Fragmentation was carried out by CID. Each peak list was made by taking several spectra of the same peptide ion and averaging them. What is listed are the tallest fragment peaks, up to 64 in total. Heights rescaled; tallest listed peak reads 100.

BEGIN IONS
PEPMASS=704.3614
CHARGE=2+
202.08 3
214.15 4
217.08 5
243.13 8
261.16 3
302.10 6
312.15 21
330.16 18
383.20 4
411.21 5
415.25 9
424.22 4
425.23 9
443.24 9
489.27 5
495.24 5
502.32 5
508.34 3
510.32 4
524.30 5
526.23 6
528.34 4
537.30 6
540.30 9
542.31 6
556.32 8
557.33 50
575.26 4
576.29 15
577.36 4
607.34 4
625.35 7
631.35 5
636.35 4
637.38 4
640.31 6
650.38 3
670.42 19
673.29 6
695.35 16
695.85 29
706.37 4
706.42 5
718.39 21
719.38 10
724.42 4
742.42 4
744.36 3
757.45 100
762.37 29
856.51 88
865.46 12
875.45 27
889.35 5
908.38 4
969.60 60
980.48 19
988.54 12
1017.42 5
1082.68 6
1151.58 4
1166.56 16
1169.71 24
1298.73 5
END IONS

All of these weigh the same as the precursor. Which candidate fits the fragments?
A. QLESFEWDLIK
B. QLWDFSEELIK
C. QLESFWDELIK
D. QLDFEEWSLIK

B. Matches among the b and y ions: 2 for A, 7 for B, 3 for C and 2 for D.

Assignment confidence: 0.99
Peak labels: p-17^2 695.85 | y6 718.39 | y8 980.48 | y9 1166.56 | p-18^2 695.35 | y7 865.46 | y6 13C 719.38 | y10^2 640.31 | b4-17 526.23 | b5-17 673.29 | y5 631.35 | y4 502.32 | b7-17 889.35 | b8-18 1017.42 | a2 214.15 | y9-17^2 575.26 | y7-18^2 424.22